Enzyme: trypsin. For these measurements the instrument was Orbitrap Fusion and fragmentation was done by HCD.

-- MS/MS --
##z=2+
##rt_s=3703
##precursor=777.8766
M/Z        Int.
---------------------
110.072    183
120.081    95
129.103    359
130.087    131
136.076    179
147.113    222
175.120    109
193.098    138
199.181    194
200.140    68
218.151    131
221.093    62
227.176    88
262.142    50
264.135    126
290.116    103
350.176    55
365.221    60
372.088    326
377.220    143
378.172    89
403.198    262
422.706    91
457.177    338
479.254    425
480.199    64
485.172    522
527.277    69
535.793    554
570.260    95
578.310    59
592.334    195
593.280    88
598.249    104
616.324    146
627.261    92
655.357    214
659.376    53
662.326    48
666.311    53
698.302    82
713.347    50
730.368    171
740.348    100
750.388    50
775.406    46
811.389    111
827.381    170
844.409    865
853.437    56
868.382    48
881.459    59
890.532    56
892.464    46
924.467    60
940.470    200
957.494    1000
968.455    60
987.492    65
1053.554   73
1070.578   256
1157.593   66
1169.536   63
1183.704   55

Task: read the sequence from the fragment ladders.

The precursor ion at m/z 777.8766 carries charge 2+, so its neutral mass is 1553.739 Da.

y ions read from the C-terminal end; the starting point is water plus a proton (19.018):
y1 147.113: +128.095 = K
y2 218.151: +71.038 = A
y3 365.221: +147.070 = F
y5 616.324: +251.103 = a gap that may be H + N (this step gives no order)
y6 730.368: +114.044 = N
y7 844.409: +114.041 = N
y8 957.494: +113.085 = L/I
y9 1070.578: +113.084 = L/I
Subtract the last y ion from the whole peptide (MH+): 484.17 = residues not identified by this step

Stepping through the b ions from the N-terminus, beginning from a proton (1.007):
b2 221.093: +220.086 = a gap that may be G + Y (this step gives no order)
b3 372.088: +150.995 = C(+47.98)
b4 485.172: +113.084 = L/I

Reading, N- to C-terminus: [gap 220.086]C[Trioxidation]LLLNN[gap 251.103]FAK (unresolved stretches are given as masses). L = Leu or Ile.

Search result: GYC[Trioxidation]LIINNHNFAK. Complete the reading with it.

GY weighs 220.085, for the gap of 220.086.
HN weighs 251.102, for the gap of 251.103.
Its calculated mass is 1553.730 Da, and the precursor gives 1553.739.

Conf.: 90%
Identified fragments: 110.072: Imm-H, 120.081: Imm-F, 129.103: y1-H2O, 130.087: y1-NH3, 136.076: Imm-Y, 147.113: y1, 193.098: a2, 199.181: int(LI-CO), 200.140: y2-H2O, 218.151: y2, 221.093: b2, 227.176: int(LI), 365.221: y3, 372.088: b3, 378.172: int(C[Trioxidation]LI), 422.706: y7 2+, 457.177: a4, 480.199: int(NNHN), 485.172: b4, 527.277: y9-NH3 2+, 535.793: y9 2+, 592.334: y10 2+, 616.324: y5, 713.347: y6-NH3, 730.368: y6, 827.381: y7-NH3, 844.409: y7, 940.470: y8-NH3, 957.494: y8, 1053.554: y9-NH3, 1070.578: y9